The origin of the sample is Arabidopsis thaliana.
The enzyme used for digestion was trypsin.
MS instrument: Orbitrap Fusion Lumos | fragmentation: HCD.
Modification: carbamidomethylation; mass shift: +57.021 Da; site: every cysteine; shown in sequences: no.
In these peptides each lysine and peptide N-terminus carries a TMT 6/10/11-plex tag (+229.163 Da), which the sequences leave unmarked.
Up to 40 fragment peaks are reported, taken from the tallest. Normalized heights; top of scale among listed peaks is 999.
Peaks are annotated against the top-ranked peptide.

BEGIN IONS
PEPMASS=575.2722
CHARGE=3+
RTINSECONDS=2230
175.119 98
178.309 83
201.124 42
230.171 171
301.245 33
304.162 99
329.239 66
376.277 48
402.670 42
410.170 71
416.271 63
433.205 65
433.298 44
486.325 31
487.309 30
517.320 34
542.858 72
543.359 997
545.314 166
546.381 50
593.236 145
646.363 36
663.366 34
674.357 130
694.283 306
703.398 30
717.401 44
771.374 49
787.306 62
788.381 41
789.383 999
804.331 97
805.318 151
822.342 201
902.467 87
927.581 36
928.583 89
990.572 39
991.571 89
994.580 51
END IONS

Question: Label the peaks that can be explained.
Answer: y(1) at 175.12 | y(2) at 304.16 | y(3) at 433.21 | y(4) at 593.24 | y(5) at 694.28 | y(6) at 822.34 | b(1) at 329.24 | b(2) at 416.27 | b(3) at 545.31 | b(4) at 674.36 | b(5) at 789.38 | b(6) at 902.47 | y(6)-H2O at 804.33 | y(6)-NH3 at 805.32 | y(6)-H2O++ at 402.67 | b(5)-H2O at 771.37 | a(1) at 301.25 | a(3) at 517.32 | a(4) at 646.36 | whole tag at 230.17

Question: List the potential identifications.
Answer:
#1 VSEEDIQTCEER, probability 99%

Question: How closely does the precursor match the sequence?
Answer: Calculated m/z 575.2717 implies an error of +0.8 ppm.